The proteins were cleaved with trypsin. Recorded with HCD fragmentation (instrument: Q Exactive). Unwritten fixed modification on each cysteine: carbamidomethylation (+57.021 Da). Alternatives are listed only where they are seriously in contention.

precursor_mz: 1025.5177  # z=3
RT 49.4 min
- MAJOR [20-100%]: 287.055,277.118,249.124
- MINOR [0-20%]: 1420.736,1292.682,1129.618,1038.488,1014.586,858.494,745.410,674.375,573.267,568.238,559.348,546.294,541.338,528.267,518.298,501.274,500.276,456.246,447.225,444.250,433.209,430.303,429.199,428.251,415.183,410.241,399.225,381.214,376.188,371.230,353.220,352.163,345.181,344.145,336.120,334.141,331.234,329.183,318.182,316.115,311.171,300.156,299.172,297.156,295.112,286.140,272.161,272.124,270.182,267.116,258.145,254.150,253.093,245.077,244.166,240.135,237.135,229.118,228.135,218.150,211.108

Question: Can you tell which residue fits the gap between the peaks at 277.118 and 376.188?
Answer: Taking the difference yields 99.070, in agreement with valine (V), residue mass 99.068.

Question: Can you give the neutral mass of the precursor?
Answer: 3073.531 Da, i.e. (m/z − 1.00728) × 3.

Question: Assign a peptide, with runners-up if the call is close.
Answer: {"FEVGLSAITDVHDAQAQYDGVLADEVLAK": "almost certain, 99%"}

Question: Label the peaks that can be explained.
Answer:
* 277.118 = b2
* 249.124 = a2
* 331.234 = y3
* 218.150 = y2
* 745.410 = y7
* 858.494 = y8
* 559.348 = y5
* 376.188 = b3
* 1014.586 = y10
* 433.209 = b4
* 430.303 = y4
* 344.145 = internal-DEV
* 518.298 = a5
* 245.077 = internal-DE
* 240.135 = internal-GLS-H2O
* 674.375 = y6
* 270.182 = internal-VGL
* 286.140 = internal-EVG
* 1129.618 = y11
* 1292.682 = y12
* 253.093 = internal-HD
* 229.118 = internal-EV
* 258.145 = internal-GLS
* 272.124 = internal-DGV
* 546.294 = b5
* 300.156 = internal-LAD
* 254.150 = internal-LSA-H2O
* 316.115 = internal-ADE
* 336.120 = internal-YDG
* 211.108 = internal-EV-H2O
* 329.183 = internal-GLSA
* 352.163 = internal-DVH
* 272.161 = internal-LSA
* 429.199 = internal-LADE
* 415.183 = internal-ADEV
* 237.135 = internal-VH
* 399.225 = internal-EVGL
* 1420.736 = y13
* 541.338 = y5-H2O

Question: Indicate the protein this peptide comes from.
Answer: Outer membrane protein TolC (tolC, A0AAW4AV72), residues 164 to 192.

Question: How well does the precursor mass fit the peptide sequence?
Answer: The calculated m/z equals 1025.5154; accordingly, the error equals +2.2 ppm.

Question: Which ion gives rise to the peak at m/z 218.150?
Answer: m/z 218.150 represents y2, namely the last 2 residues (AK), charge 1+.

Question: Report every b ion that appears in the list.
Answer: b2, b3, b4 and b5.